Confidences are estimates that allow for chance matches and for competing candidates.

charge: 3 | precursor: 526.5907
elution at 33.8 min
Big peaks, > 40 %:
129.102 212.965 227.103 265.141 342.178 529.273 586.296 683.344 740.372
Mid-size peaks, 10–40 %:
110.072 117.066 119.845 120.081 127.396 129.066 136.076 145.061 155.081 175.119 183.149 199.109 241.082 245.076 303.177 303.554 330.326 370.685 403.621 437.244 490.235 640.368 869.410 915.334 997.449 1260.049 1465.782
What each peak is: 342.18 = y7^2; 586.30 = y6; 529.27 = y5; 683.34 = y7; 227.10 = internal PE; 740.37 = y8; 265.14 = y5^2; 869.41 = y9; 145.06 = b2; 175.12 = y1; 199.11 = internal PE-CO; 370.69 = y8^2; 303.18 = y3; 490.24 = y10-H2O^2; 129.07 = internal GA; 155.08 = internal GP; 117.07 = a2
Rank 1: GSPEPLQEGPGPEGAR - very strong
Mods: none
Elemental formula: C66H104N20O25
Calculated mass: 1576.7481 Da
Matched intensity: 61%
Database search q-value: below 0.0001
From protein: Coronin-7 (CORO7, Q0V8F1)
Position in protein: 659-674
Species: Bos taurus
Measured neutral mass: 1576.750 Da
Order not shown by the fragments: G1-S2, P3-Q7, P12-E13, G14-A15

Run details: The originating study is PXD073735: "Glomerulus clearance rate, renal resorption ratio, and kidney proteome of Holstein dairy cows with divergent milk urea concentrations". Taxonomy: Bos taurus. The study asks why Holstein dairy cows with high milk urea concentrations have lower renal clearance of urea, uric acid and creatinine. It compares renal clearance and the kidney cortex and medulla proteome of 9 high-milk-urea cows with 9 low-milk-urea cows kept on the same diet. The sample: strain: German Holstein; material: kidney cortex and medulla; medium: total mixed ration, 15% crude protein. Digestion protease: trypsin. Data were collected on Q Exactive HF.